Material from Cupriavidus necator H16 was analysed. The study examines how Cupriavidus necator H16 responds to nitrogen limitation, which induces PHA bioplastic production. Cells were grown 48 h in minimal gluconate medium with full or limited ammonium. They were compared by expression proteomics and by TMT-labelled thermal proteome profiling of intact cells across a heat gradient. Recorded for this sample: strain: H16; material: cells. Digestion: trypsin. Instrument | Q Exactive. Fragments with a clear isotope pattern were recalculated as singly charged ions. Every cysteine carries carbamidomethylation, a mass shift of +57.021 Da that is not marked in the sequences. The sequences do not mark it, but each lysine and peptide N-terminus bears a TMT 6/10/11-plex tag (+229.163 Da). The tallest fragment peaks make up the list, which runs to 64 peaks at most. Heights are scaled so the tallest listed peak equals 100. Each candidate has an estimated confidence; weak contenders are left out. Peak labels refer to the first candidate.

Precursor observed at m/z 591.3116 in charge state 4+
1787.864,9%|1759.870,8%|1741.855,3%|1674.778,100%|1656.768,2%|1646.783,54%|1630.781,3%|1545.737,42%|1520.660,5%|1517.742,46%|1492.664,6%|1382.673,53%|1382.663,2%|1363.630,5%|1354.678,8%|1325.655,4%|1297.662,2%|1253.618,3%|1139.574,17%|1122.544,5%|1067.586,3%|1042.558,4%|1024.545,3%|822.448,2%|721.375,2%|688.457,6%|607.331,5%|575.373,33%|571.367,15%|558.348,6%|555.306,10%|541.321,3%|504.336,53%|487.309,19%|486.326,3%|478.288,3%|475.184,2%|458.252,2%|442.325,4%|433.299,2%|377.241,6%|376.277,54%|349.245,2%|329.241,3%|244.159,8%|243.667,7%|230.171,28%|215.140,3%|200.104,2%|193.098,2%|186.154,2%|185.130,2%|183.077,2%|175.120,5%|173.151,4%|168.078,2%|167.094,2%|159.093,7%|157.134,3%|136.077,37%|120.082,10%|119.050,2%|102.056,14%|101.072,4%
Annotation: 101.072 Q immonium, 102.056 E immonium, 120.082 F immonium, 136.077 Y immonium, 157.134 int. LA-CO, 159.093 W immonium, 185.130 int. LA, 200.104 int. AQ, 230.171 intact tag, 244.159 y2-NH3++, 349.245 a1, 376.277 y1, 377.241 b1, 478.288 b2, 486.326 y2-H2O, 487.309 y2-NH3, 504.336 y2, 558.348 y3-NH3, 575.373 y3, 607.331 b3, 688.457 y4, 721.375 b5, 1024.545 b7, 1122.544 b8-NH3, 1139.574 b8, 1297.662 a9, 1325.655 b9, 1354.678 a10, 1382.673 b10, 1517.742 a11, 1545.737 b11, 1646.783 a12, 1656.768 b12-H2O, 1674.778 b12, 1759.870 a13, 1787.864 b13
Shortlist:
- FTEGGFRDWGYELAQK [99%]
Mods: only the fixed ones | Molecular formula: C104[13C]8H162N24[15N]2O30 | Mass error: +0.6 ppm | Taxon: Cupriavidus necator